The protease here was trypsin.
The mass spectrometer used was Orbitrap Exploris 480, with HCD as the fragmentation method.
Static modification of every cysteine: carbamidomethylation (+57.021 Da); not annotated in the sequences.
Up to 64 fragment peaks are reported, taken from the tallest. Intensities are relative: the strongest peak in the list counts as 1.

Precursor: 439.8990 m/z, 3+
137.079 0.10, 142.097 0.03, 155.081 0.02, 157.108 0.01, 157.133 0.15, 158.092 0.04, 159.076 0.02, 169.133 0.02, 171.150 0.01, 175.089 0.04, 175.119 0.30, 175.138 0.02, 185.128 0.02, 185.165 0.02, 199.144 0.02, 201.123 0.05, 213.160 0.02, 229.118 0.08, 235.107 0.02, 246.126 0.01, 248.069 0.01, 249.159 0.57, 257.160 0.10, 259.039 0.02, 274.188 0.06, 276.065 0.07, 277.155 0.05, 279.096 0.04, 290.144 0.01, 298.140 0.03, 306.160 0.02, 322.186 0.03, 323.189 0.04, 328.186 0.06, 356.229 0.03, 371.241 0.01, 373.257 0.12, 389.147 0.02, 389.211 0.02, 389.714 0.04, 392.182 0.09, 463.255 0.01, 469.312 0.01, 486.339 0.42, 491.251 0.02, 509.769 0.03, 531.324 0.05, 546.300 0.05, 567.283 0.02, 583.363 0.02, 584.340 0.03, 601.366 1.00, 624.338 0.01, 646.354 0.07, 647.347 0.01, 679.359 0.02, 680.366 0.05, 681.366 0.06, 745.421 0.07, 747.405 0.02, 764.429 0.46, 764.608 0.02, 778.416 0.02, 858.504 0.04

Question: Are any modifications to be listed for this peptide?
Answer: None.

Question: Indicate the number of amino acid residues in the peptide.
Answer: The peptide is 11 residues long.

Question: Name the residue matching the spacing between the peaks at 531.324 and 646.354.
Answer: A difference of 115.030 is observed; it matches aspartate (D), residue mass 115.027.

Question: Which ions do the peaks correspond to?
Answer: y1 +R at 175.12, y2 +D at 290.14, y4 +KL at 531.32, y5 +D at 646.35, y6 +V at 745.42, y7 +L at 858.50, y8 2+ +C at 509.77, y9 2+ +D at 567.28, b2 +AI at 185.13, y1-H2O at 157.11, y1-NH3 at 158.09, y4-H2O 2+ at 257.16, a2 at 157.13

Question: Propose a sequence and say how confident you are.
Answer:
- AIDCLVDKLDR, probability 99%